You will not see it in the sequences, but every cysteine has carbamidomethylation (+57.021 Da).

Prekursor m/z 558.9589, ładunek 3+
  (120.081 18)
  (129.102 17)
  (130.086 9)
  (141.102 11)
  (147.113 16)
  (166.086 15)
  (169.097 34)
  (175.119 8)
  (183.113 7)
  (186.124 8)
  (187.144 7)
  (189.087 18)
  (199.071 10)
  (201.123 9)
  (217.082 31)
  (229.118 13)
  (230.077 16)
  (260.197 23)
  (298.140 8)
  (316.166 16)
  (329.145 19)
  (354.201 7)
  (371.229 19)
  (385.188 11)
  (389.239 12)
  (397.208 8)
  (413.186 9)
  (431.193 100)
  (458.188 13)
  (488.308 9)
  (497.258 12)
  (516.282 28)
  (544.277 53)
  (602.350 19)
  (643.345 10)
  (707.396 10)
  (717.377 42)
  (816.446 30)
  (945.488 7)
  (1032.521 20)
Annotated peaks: 120.081 F immonium, 129.102 y1-H2O, 130.086 y1-NH3, 141.102 a2, 147.113 y1, 169.097 b2, 189.087 int. SE-CO, 199.071 int. SE-H2O, 201.123 int. DI-CO, 217.082 int. SE, 229.118 int. DI, 230.077 int. DN, 260.197 y2, 316.166 b3, 329.145 int. VDN, 371.229 y3-H2O, 389.239 y3, 413.186 b4-H2O, 431.193 b4, 458.188 int. EVDN, 488.308 y4, 516.282 a5, 544.277 b5, 602.350 y5, 643.345 b6, 717.377 y6, 816.446 y7, 945.488 y8, 1032.521 y9
Hits: {"PAFDIVSEVDNVELK": 0.99}
Mods: none | Precursor mass error: +2.2 ppm | Matched intensity: 86% | From protein: Nucleotide-binding protein VSAL_I1728 (VSAL_I1728, B6EN03) | Location: 2-16 | Order not shown by the fragments: P1-A2

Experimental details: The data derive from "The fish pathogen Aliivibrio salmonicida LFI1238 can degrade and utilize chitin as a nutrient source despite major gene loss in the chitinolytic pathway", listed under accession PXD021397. Origin (species): Aliivibrio salmonicida LFI1238. Recorded for this sample: strain: LFI1238; medium: minimal medium with 1% beta-chitin as sole carbon source; time: mid-exponential phase. The digesting enzyme was trypsin. Instrument and fragmentation method: Q Exactive, HCD.